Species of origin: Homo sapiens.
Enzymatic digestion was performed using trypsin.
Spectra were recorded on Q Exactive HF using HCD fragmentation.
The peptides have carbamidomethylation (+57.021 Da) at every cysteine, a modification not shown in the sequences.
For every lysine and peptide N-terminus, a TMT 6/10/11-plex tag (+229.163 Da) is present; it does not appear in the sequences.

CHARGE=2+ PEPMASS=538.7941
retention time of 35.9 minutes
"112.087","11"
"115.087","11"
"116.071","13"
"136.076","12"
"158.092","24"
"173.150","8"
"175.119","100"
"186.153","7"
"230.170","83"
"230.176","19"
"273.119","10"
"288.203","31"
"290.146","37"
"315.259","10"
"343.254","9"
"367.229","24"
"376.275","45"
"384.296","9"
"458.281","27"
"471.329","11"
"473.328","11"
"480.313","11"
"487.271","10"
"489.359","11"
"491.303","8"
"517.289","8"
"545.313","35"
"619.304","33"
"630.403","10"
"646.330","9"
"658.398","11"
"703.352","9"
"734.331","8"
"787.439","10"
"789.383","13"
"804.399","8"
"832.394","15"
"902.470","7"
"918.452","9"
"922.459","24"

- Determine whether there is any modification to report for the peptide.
  No.

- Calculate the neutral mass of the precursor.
  First m/z − 1.00728, then × 2: 1075.574 Da.

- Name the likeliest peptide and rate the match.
  1) IDSIEDR | 99%

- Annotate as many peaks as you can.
  175.119 -> y1, 290.146 -> y2, 619.304 -> y5, 734.331 -> y6, 343.254 -> b1, 458.281 -> b2, 545.313 -> b3, 658.398 -> b4, 787.439 -> b5, 902.470 -> b6, 158.092 -> y1-NH3, 273.119 -> y2-NH3, 315.259 -> a1, 630.403 -> a4, 112.087 -> imm R-NH3, 230.170 -> tag ion

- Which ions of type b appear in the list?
  b1, b2, b3, b4, b5 and b6.

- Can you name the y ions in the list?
  y1, y2, y5 and y6.

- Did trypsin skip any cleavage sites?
  No.

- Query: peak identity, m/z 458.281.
  For m/z 458.281, the assignment is b2: the first 2 residues (ID), charge 1+.